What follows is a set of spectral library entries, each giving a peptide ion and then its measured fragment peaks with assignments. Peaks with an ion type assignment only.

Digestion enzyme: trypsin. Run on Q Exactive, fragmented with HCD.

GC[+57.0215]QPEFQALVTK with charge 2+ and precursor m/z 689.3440
1032.568[1.00] "y9"
218.059[0.34] "b2"
571.812[0.26] "y10-H2O²⁺"
248.159[0.14] "y2"
516.788[0.13] "y9²⁺"
346.116[0.11] "b3"
686.347[0.10] "int PEFQAL"
1143.608[0.10] "y10-NH3"
531.348[0.10] "y5"
347.227[0.09] "y3"
806.475[0.09] "y7"
460.309[0.06] "y4"
1160.623[0.06] "y10"
935.518[0.05] "y8"
573.260[0.05] "int PEFQA"
502.228[0.05] "int QPEF"
289.095[0.03] "int C[+57.0215]Q"
1014.556[0.03] "y9-H2O"
120.078[0.03] "Imm-F"
1142.611[0.02] "y10-H2O"
230.146[0.02] "y2-H2O"
Match confidence: secure, 99%

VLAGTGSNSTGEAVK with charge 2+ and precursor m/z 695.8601
185.164[1.00] "a2"
213.159[0.94] "b2"
1178.559[0.80] "y13"
1107.520[0.60] "y12"
949.455[0.56] "y10"
580.778[0.45] "y13-H2O²⁺"
147.112[0.42] "y1"
129.102[0.33] "y1-H2O"
258.107[0.29] "int GEA"
1050.501[0.23] "y11"
892.432[0.20] "y9"
240.096[0.20] "int GEA-H2O"
589.782[0.19] "y13²⁺"
284.195[0.17] "b3"
545.258[0.15] "y12-H2O²⁺"
805.401[0.15] "y8"
691.359[0.14] "y7"
1160.544[0.14] "y13-H2O"
130.086[0.14] "y1-NH3"
516.751[0.12] "y11-H2O²⁺"
503.277[0.10] "y5"
1089.517[0.09] "y12-H2O"
159.076[0.09] "int GT"
129.065[0.09] "int AG"
637.318[0.09] "y14-H2O²⁺"
102.055[0.08] "Imm-E"
230.113[0.08] "int AGT"
317.217[0.08] "y3"
246.180[0.08] "y2"
424.255[0.07] "b5-H2O"
554.268[0.06] "y12²⁺"
525.751[0.06] "y11²⁺"
Match confidence: secure, 99%

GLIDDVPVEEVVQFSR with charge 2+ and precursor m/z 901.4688
1189.615[1.00] "y10"
595.309[0.09] "y10²⁺"
613.316[0.08] "b6"
1518.734[0.07] "y13"
344.143[0.07] "int IDD"
585.321[0.07] "a6"
514.248[0.06] "b5"
993.495[0.06] "y8"
1288.682[0.05] "y11"
537.275[0.04] "y4"
636.343[0.04] "y5"
171.112[0.04] "b2"
284.195[0.04] "b3"
864.453[0.04] "y7"
1403.709[0.04] "y12"
496.236[0.03] "b5-H2O"
409.217[0.03] "y3"
399.223[0.03] "b4"
735.411[0.03] "y6"
143.117[0.03] "a2"
455.212[0.03] "int PVEE"
1092.562[0.03] "y9"
262.150[0.02] "y2"
644.844[0.02] "y11²⁺"
229.117[0.02] "int ID"
554.281[0.01] "int PVEEV"
1172.594[0.01] "y10-NH3"
1171.605[0.01] "y10-H2O"
330.128[0.01] "int DDV"
169.133[0.01] "int VP-CO"
197.128[0.01] "int VP"
457.226[0.01] "int LIDD"
443.212[0.01] "int IDDV"
175.118[0.01] "y1"
342.200[0.01] "int LID"
Match confidence: secure, 99%

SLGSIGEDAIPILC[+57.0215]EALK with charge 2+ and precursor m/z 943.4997
1127.644[1.00] "y10"
1056.607[0.94] "y9"
327.165[0.74] "b4-H2O"
812.374[0.54] "b9-H2O"
201.122[0.53] "b2"
620.304[0.50] "y5"
733.388[0.49] "y6"
173.128[0.47] "a2"
345.175[0.45] "b4"
830.384[0.42] "b9"
684.336[0.36] "int PILC[+57.0215]EA"
925.462[0.33] "b10-H2O"
258.144[0.29] "b3"
1541.818[0.27] "y14"
741.338[0.23] "b8-H2O"
759.348[0.19] "b8"
460.275[0.16] "y4"
440.251[0.16] "b5-H2O"
934.498[0.14] "parent-H2O²⁺"
331.232[0.13] "y3"
147.112[0.13] "y1"
300.154[0.12] "int IGE"
Match confidence: probable, 95%
Also possible: SLGSIGDEAIPILC[+57.0215]EALK (outside chance, 5%)

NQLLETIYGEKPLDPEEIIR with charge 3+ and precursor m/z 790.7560
243.108[1.00] "b2"
756.421[0.98] "y6"
1064.577[0.85] "y18²⁺"
1008.035[0.82] "y17²⁺"
1081.583[0.67] "y9"
951.492[0.63] "y16²⁺"
356.191[0.58] "b3"
226.081[0.38] "b2-NH3"
886.971[0.37] "y15²⁺"
779.905[0.32] "y13²⁺"
836.447[0.15] "y14²⁺"
698.374[0.14] "y12²⁺"
339.165[0.12] "b3-NH3"
1395.744[0.11] "y12"
871.447[0.10] "y7"
1209.680[0.09] "y10"
942.487[0.09] "y16-H2O²⁺"
469.275[0.08] "b4"
541.295[0.08] "y9²⁺"
1558.802[0.08] "y13"
605.346[0.08] "y10²⁺"
326.169[0.07] "int PLD"
175.118[0.07] "y1"
478.227[0.06] "int YGEK"
530.329[0.05] "y4"
350.133[0.05] "int YGE"
344.180[0.05] "int LET"
215.113[0.05] "a2"
457.264[0.05] "int LLET"
378.715[0.04] "y6²⁺"
1055.569[0.04] "y18-H2O²⁺"
984.531[0.04] "y8"
598.317[0.04] "b5"
999.030[0.03] "y17-H2O²⁺"
401.285[0.03] "y3"
452.248[0.03] "b4-NH3"
1338.724[0.03] "y11"
681.354[0.03] "b6-H2O"
328.196[0.03] "a3"
435.221[0.03] "int TIYG"
227.174[0.03] "int LL"
Match confidence: secure, 99%